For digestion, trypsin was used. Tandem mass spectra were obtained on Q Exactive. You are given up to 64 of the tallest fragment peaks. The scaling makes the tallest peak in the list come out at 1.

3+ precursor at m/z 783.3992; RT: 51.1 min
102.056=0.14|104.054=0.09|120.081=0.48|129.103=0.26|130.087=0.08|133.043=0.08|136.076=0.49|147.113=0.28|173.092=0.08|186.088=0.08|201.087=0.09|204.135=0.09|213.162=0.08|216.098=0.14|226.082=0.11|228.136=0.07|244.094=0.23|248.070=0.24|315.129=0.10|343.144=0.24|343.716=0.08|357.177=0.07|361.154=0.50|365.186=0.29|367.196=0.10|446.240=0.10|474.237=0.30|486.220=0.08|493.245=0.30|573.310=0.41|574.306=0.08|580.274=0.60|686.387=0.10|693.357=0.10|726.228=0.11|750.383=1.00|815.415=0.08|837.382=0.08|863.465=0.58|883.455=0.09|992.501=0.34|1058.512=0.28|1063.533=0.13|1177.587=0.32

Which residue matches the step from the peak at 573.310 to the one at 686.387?
For a gap of 113.077, the match is leucine or isoleucine (L/I), with residue mass 113.084.

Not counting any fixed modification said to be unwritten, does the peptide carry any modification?
Yes (carbamidomethylation on C1).

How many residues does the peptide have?
It has 22 residues.

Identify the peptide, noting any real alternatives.
C(cam)SLLVLENELNAELGLSGASMK, 99%

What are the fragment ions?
{"102.056": "imm. E", "104.054": "imm. M", "129.103": "y_1-H2O+", "130.087": "y_1-NH3+", "133.043": "a_1+", "147.113": "y_1+", "173.092": "internal AE-CO", "186.088": "internal NA", "201.087": "internal AE", "216.098": "internal SGA", "226.082": "internal EN-H2O", "228.136": "internal LN", "244.094": "internal EN", "248.070": "b_2+", "315.129": "internal NAE", "343.144": "b_3-H2O+", "357.177": "internal LEN", "361.154": "b_3+", "365.186": "y_3+", "446.240": "a_4+", "474.237": "b_4+", "486.220": "internal LENE", "493.245": "y_5+", "573.310": "b_5+", "580.274": "y_6+", "686.387": "b_6+", "693.357": "y_7+", "750.383": "y_8+", "863.465": "y_9+", "992.501": "y_10+", "1058.512": "b_9+", "1063.533": "y_11+", "1177.587": "y_12+"}

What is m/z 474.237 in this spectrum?
The m/z 474.237 peak is b_4+, meaning the first 4 residues (CSLL), charge 1+.

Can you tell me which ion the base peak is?
m/z 750.383 represents y_8+, namely the last 8 residues (GLSGASMK), charge 1+.